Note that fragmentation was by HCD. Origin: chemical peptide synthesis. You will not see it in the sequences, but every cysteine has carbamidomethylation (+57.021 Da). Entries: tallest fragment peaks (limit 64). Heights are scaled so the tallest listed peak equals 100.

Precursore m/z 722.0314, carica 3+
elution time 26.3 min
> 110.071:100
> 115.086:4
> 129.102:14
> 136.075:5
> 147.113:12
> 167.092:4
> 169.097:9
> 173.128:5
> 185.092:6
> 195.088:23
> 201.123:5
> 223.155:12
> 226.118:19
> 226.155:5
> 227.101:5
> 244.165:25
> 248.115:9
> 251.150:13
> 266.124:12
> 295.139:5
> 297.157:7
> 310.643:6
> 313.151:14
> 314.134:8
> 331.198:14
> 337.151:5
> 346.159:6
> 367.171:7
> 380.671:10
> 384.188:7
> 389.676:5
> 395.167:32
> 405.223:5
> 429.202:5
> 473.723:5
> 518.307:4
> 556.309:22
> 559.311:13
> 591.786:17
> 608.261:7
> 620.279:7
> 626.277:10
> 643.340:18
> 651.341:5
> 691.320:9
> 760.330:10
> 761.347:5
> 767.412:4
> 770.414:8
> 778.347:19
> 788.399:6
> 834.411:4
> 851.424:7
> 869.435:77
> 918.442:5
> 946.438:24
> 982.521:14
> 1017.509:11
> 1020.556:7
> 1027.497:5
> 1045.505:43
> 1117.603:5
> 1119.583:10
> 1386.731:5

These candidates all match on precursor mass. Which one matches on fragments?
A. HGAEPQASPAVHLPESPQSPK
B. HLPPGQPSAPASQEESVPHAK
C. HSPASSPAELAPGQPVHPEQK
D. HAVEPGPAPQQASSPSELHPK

A; HGAEPQASPAVHLPESPQSPK.

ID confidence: near certain, 99%
Fragment assignments: 110.071 [Imm-H] | 129.102 [y1-H2O+] | 147.113 [y1+] | 167.092 [a2+] | 169.097 [internal PA] | 185.092 [internal SP] | 195.088 [b2+] | 223.155 [internal HL-CO] | 226.118 [internal PQ] | 226.155 [y2-H2O+] | 227.101 [internal EP] | 244.165 [y2+] | 248.115 [b3-H2O+] | 251.150 [internal HL] | 266.124 [b3+] | 295.139 [internal SPQ-H2O] | 297.157 [internal PQA] | 310.643 [b6++] | 313.151 [internal SPQ] | 314.134 [internal PES] | 331.198 [y3+] | 346.159 [b7++] | 367.171 [a4+] | 380.671 [b8-H2O++] | 384.188 [internal PQAS] | 389.676 [b8++] | 395.167 [b4+] | 405.223 [internal PAVH] | 429.202 [b9-H2O++] | 473.723 [b10++] | 518.307 [internal PAVHL] | 556.309 [y5+] | 591.786 [b12++] | 620.279 [b6+] | 626.277 [internal PESPQS] | 643.340 [y6+] | 691.320 [b7+] | 760.330 [b8-H2O+] | 778.347 [b8+] | 851.424 [y8-H2O+] | 869.435 [y8+] | 918.442 [a10+] | 946.438 [b10+] | 982.521 [y9+] | 1017.509 [a11+] | 1027.497 [b11-H2O+] | 1045.505 [b11+] | 1119.583 [y10+] | 1386.731 [y13+]